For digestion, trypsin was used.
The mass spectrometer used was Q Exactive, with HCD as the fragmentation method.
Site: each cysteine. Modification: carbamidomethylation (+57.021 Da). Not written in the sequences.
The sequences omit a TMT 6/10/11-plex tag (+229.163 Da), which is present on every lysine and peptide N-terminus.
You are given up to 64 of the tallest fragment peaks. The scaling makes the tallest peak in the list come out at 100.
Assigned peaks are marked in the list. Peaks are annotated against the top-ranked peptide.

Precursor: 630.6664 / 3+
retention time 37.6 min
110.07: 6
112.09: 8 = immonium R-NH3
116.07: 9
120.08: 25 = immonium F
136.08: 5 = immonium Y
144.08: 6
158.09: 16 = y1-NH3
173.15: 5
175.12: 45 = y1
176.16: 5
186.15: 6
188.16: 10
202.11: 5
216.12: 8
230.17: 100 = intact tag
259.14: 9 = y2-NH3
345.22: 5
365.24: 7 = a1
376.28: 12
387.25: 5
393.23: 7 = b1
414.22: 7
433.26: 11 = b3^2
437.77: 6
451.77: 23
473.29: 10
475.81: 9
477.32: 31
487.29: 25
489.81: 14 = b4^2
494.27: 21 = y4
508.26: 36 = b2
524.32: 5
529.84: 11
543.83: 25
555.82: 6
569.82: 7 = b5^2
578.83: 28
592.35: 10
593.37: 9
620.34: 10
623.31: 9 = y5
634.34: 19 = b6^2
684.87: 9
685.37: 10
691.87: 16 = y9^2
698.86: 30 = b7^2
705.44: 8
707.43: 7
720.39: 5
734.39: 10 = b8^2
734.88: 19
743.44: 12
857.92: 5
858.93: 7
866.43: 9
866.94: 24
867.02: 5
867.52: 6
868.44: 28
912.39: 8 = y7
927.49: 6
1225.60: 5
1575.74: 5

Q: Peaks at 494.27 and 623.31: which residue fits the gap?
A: Subtraction gives 129.04, which matches the residue mass of glutamate (E) (129.04).

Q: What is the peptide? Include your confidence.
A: YDKICEEAFTR
How sure: confident, 99%
Competing matches: -

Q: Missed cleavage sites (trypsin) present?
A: 1 in total, after K3.

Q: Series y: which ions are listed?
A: y1, y4, y5, y7 and y9.